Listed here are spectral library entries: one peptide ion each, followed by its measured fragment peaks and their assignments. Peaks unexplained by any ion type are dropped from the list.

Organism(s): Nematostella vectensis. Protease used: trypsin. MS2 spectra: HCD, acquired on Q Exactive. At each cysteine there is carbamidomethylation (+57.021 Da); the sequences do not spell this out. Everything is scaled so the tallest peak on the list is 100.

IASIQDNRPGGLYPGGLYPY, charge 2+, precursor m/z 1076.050
> 155.081 (Intensität 3) = int(PG)
> 173.128 (Intensität 2) = int(SI-CO)
> 182.081 (Intensität 2) = y1
> 185.129 (Intensität 3) = b2
> 201.124 (Intensität 2) = int(SI)
> 212.103 (Intensität 10) = int(PGG)
> 254.150 (Intensität 6) = b3-H2O
> 261.124 (Intensität 5) = y2-H2O
> 272.160 (Intensität 3) = b3
> 279.134 (Intensität 100) = y2
> 325.187 (Intensität 14) = int(PGGL)
> 367.234 (Intensität 2) = b4-H2O
> 375.166 (Intensität 2) = int(YPGG)
> 442.197 (Intensität 20) = y3
> 488.250 (Intensität 25) = int(PGGLY)
> 766.378 (Intensität 15) = y7
> 789.905 (Intensität 2) = b16-H2O^2
> 790.399 (Intensität 2) = b16-NH3^2
> 798.911 (Intensität 5) = b16^2
> 855.448 (Intensität 4) = b17^2
> 855.951 (Intensität 5) = b17^2 isotope
> 898.474 (Intensität 11) = b8
> 929.438 (Intensität 3) = y8
> 1109.574 (Intensität 2) = b11
> 1222.656 (Intensität 8) = b12
> 1357.722 (Intensität 12) = a13
> 1368.696 (Intensität 2) = b13-NH3
> 1385.718 (Intensität 32) = b13
> 1596.802 (Intensität 3) = b16
> 1681.903 (Intensität 7) = a17
> 1709.899 (Intensität 10) = b17
> 1844.961 (Intensität 14) = a18
> 1872.963 (Intensität 24) = b18
Confidence in the match: 0.99

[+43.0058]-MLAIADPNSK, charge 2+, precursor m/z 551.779
> 84.081 (Intensität 4) = imm(K-NH3)
> 86.097 (Intensität 100) = imm(L/I)
> 104.053 (Intensität 8) = imm(M)
> 129.102 (Intensität 7) = y1-H2O
> 147.059 (Intensität 8) = a1
> 147.112 (Intensität 3) = y1
> 175.054 (Intensität 28) = b1
> 288.137 (Intensität 22) = b2
> 299.135 (Intensität 3) = int(PNS)
> 359.174 (Intensität 10) = b3
> 427.227 (Intensität 3) = y4-H2O
> 445.241 (Intensität 21) = y4
> 631.298 (Intensität 7) = y6
> 815.421 (Intensität 5) = y8
Confidence in the match: 0.90